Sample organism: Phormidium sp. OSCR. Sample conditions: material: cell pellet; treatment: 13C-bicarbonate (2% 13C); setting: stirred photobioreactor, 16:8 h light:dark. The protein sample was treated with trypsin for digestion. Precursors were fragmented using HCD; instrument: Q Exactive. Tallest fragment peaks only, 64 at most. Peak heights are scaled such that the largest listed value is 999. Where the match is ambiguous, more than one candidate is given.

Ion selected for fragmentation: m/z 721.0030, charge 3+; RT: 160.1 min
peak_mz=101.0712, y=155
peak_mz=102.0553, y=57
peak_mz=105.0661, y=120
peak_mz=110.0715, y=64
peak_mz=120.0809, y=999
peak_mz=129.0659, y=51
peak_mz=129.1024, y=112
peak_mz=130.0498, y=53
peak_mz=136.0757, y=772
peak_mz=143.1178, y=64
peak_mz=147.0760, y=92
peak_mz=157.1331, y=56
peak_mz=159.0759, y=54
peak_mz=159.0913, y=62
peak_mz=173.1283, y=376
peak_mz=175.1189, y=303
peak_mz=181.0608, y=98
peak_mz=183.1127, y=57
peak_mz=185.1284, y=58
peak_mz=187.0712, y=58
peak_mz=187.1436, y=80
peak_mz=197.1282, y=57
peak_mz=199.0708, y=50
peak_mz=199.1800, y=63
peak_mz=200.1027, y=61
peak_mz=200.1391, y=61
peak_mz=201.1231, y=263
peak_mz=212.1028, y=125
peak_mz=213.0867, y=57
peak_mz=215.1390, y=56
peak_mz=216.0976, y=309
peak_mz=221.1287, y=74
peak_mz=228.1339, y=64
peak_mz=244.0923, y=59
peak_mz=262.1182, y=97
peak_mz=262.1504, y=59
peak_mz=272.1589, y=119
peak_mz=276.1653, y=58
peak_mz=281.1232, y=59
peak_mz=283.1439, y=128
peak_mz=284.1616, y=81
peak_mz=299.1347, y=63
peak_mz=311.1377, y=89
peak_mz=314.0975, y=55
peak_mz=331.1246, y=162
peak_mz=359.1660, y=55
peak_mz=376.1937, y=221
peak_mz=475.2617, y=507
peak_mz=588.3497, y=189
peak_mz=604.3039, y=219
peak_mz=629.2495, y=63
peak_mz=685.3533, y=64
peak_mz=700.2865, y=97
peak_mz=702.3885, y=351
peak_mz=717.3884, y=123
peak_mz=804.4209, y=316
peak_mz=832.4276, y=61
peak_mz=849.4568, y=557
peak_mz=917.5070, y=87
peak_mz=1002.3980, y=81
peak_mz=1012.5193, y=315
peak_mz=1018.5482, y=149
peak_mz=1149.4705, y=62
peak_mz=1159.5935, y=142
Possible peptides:
1) SQDPNSASSQFYFNLVNSR	very strong
Explained intensity: 66%
Bonds covered: 13 of 18
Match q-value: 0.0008
Stretches of unproven order: S1-Q2, P4-S6, S8-Q10
Peak assignments:
  175.1189 y1
  262.1504 y2
  376.1937 y3
  475.2617 y4
  588.3497 y5
  702.3885 y6
  849.4568 y7
  1012.5193 y8
  1159.5935 y9
  216.0976 b2
  331.1246 b3
  629.2495 b6
  700.2865 b7
  1149.4705 b11
  359.1660 y3-NH3
  832.4276 y7-NH3
  199.0708 b2-NH3
  314.0975 b3-NH3
  159.0759 SA internal
  200.1391 NL-CO internal
  212.1028 PN internal
  213.0867 DP internal
  228.1339 NL internal
  244.0923 QD internal
  262.1182 FN internal
  281.1232 PNS-H2O internal
  283.1439 FY-CO internal
  299.1347 PNS internal
  311.1377 FY internal
  101.0712 imm(Q)
  120.0809 imm(F)
  136.0757 imm(Y)